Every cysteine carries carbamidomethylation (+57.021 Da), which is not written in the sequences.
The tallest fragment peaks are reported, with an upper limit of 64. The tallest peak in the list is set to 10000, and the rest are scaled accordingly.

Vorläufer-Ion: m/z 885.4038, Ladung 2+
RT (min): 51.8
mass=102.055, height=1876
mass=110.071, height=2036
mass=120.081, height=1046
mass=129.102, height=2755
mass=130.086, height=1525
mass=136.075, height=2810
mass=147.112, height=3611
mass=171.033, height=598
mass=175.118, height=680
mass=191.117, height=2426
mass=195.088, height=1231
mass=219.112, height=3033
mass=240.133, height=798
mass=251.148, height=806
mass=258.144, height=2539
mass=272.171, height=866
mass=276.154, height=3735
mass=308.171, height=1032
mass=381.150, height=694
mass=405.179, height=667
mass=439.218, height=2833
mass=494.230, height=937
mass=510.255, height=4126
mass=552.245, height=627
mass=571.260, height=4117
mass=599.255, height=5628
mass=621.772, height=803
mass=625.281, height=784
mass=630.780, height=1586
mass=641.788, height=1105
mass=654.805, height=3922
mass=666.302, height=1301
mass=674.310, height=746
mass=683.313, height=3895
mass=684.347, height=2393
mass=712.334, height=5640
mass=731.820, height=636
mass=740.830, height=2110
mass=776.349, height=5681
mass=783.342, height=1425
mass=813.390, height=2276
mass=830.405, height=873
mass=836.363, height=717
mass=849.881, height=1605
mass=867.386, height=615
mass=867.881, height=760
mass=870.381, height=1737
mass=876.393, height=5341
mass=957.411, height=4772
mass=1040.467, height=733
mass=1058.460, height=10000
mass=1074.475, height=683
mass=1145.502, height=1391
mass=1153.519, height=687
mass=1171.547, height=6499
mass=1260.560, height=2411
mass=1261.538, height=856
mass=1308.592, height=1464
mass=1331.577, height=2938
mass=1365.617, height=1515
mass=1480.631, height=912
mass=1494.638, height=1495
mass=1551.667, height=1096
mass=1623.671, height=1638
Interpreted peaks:
* 102.055 = Imm-E
* 110.071 = Imm-H
* 120.081 = Imm-F
* 129.102 = y1-H2O
* 130.086 = y1-NH3
* 136.075 = Imm-Y
* 147.112 = y1
* 191.117 = a2
* 195.088 = int GH
* 219.112 = b2
* 251.148 = int HL
* 258.144 = y2-H2O
* 276.154 = y2
* 308.171 = int GHL
* 381.150 = int AN(+0.98)GH
* 405.179 = b4
* 439.218 = y3
* 494.230 = b10^2
* 510.255 = y4
* 571.260 = a6
* 599.255 = b6
* 621.772 = b13-H2O^2
* 625.281 = y5
* 630.780 = b13^2
* 654.805 = y12^2
* 666.302 = b14^2
* 674.310 = y13-H2O^2
* 683.313 = y13^2
* 684.347 = a7
* 712.334 = b7
* 731.820 = y14-H2O^2
* 740.830 = y14^2
* 776.349 = y15^2
* 783.342 = y7
* 813.390 = b8
* 849.881 = y16^2
* 870.381 = y8
* 876.393 = parent-H2O^2
* 957.411 = y9
* 1040.467 = b11-H2O
* 1058.460 = y10
* 1145.502 = b12
* 1153.519 = y11-H2O
* 1171.547 = y11
* 1260.560 = b13
* 1308.592 = y12
* 1331.577 = b14
* 1365.617 = y13
* 1480.631 = y14
* 1494.638 = b15
* 1551.667 = y15
* 1623.671 = b16
Top hit: AFAN(+0.98)GHLTSSASDAYEK (0.99)
Modifications: deamidation on N4
Elemental formula: C76H112N20O29
Monoisotopic mass: 1768.7904 Da
Intensity explained: 93%
Bonds covered: 15 of 16
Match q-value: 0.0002
Precursor neutral mass: 1768.793 Da

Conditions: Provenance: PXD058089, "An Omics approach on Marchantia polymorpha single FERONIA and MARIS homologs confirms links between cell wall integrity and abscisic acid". Taxonomy: Marchantia polymorpha. The sample: run type: fraction series; material: thallus with rhizoids; pooled conditions: Tak-1, Tak-2, Mpfer-1, Mpmri-1; extract: strong cation exchange fractionation; fraction: SCX fraction 7. The digesting enzyme was trypsin. Instrument: Q Exactive Plus, HCD.